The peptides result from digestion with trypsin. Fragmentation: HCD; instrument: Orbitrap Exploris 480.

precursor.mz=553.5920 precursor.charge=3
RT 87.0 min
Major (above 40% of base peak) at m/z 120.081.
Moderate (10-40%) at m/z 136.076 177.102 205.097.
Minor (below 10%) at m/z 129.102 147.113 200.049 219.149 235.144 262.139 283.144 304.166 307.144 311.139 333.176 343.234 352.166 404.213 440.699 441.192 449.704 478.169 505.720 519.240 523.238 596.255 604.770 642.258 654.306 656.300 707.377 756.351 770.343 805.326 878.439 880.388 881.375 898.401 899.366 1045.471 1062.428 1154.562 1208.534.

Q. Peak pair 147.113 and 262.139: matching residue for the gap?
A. The gap equals 115.026 and corresponds to aspartate (D), which has a residue mass of 115.027.

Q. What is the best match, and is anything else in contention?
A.
* FGFVYFQNHDAADK, secure

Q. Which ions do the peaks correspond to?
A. imm(F) 120.081, y1-H2O 129.102, imm(Y) 136.076, y1 147.113, a2 177.102, b2 205.097, y2 262.139, internal YF-CO 283.144, internal GFV 304.166, internal YF 311.139, y3 333.176, b3 352.166, y4 404.213, y8-H2O²⁺ 440.699, y8-NH3²⁺ 441.192, y8²⁺ 449.704, y5 519.240, y9²⁺ 523.238, y10-NH3²⁺ 596.255, y10²⁺ 604.770, y11²⁺ 654.306, y6 656.300, y13²⁺ 756.351, y7 770.343, y8-H2O 880.388, y8-NH3 881.375, y8 898.401, y9 1045.471, y10 1208.534

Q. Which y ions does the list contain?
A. y1, y2, y3, y4, y5, y6, y7, y8, y9, y10, y11 and y13.